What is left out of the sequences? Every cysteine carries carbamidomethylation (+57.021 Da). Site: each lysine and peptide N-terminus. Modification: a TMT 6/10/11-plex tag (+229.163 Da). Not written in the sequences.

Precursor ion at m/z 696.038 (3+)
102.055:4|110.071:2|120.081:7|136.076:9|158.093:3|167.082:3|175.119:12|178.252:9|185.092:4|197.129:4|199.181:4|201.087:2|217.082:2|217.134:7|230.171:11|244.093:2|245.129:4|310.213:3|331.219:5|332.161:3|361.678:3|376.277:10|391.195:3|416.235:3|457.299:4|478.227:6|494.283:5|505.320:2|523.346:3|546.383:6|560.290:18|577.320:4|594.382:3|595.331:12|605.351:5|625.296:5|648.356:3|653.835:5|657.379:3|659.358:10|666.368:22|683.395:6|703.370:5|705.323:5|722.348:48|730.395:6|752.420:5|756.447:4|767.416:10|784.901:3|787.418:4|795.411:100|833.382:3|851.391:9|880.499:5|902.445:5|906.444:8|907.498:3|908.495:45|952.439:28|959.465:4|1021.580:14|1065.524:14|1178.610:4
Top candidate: TYTAEILITEPFSSER (0.99)
Mods: only the fixed ones | Molecular formula: C91[13C]4H149N20[15N]O31 | Monoisotopic mass: 2085.0833 Da | Explained intensity: 73% | Bond coverage: 14 of 15 | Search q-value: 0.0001 | Species: Desulfitobacterium hafniense
Ions assigned: 795.411 b5, 722.348 y6, 908.495 b6, 952.439 y8, 666.368 b4, 1065.524 y9, 1021.580 b7, 175.119 y1, 595.331 b3, 230.171 cleaved tag, 767.416 a5, 851.391 y7, 136.076 Imm-Y, 120.081 Imm-F, 217.134 PF-CO internal, 478.227 y4, 494.283 b2, 331.219 b1, 880.499 a6, 705.323 y6-NH3, 625.296 y5, 1178.610 y10, 245.129 PF internal, 577.320 b3-H2O, 102.055 Imm-E, 833.382 y7-H2O, 391.195 y3, 332.161 PFS internal, 361.678 y6(2+), 648.356 b4-H2O, 158.093 y1-NH3, 201.087 AE internal, 217.082 SE internal

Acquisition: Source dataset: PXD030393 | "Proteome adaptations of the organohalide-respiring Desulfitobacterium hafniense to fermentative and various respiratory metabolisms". Species of origin: Desulfitobacterium hafniense DCB-2. The enzyme used for digestion was trypsin. Data were collected with HCD fragmentation on Orbitrap Fusion Lumos.